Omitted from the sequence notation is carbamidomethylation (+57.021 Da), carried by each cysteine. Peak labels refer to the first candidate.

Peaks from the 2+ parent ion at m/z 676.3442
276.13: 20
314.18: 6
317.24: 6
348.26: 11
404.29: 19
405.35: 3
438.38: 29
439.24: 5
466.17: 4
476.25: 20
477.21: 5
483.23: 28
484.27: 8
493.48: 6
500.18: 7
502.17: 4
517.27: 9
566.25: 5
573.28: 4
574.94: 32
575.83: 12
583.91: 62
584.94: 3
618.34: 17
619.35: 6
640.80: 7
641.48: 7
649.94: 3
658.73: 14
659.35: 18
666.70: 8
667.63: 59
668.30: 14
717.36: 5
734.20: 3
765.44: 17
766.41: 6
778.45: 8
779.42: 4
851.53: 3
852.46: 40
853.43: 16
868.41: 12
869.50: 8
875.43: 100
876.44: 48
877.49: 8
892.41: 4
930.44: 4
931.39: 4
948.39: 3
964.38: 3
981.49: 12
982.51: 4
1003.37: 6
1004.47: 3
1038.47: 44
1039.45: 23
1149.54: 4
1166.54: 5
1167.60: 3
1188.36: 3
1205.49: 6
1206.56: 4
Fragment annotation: y11++ (583.91) | prec-H2O++ (667.63) | y10 (1038.47) | y8 (852.46) | y11-H2O++ (574.94) | b5-NH3 (483.23) | y10 13C (1039.45) | y4 (404.29) | y7 (765.44) | y6 (618.34) | y8 13C (853.43) | prec-NH3++ (668.30) | y9 (981.49) | y5 (517.27) | b5-NH3 13C (484.27) | y12++ (640.80) | b5 (500.18) | y7 13C (766.41) | y3 (317.24) | b3 (314.18) | b12 (1205.49) | y6 13C (619.35) | y11 (1166.54) | b7-NH3 (717.36) | y9 13C (982.51) | b9-NH3 (931.39) | b9-H2O (930.44) | b12 13C (1206.56) | y11-NH3 (1149.54) | b7 (734.20) | y9-NH3 (964.38) | b9 (948.39) | y4 13C (405.35) | y11 13C (1167.60)
Rank 1: ANQGESFTISGIK (confident, 99%)
Mods: none
Calculated mass: 1350.6779 Da
Error: -3.0 ppm
Share of listed intensity explained: 56%
Bond coverage: 11 of 12
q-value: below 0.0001
Source protein: LRAT domain-containing protein (A0A8W8NW02)
Protein positions: 74-86
Species: Magallana gigas
Precursor neutral mass: 1350.674 Da

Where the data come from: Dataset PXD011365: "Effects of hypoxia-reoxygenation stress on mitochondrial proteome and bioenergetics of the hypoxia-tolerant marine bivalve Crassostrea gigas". The sample under study is from Magallana gigas. The sample: material: gill mitochondria; extract: phosphoprotein-enriched mitochondrial proteins. Digest: trypsin. The technique used to fragment the peptides was CID. Expect fragment mass errors of up to 0.5 m/z.